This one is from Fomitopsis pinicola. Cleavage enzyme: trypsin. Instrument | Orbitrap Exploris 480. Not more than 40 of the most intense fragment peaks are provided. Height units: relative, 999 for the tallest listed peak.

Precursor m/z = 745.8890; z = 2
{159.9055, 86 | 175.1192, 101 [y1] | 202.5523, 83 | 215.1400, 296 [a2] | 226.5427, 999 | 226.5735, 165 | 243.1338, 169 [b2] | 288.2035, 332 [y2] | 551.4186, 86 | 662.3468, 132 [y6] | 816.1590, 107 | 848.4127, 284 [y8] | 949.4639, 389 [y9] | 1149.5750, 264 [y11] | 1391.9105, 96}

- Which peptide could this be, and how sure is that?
    EIVSLTGETSADLR [near certain, 99%]

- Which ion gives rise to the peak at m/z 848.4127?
  m/z 848.4127, ion y8, the last 8 residues (GETSADLR), charge 1+.

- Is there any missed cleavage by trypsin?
  It has none.

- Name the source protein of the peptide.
  RNA helicase (DAEQUDRAFT_767855, A0A165N7X3, Daedalea quercina), residues 1418 to 1431; number of other genes with the same peptide: 1.

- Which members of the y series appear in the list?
  y1, y2, y6, y8, y9 and y11.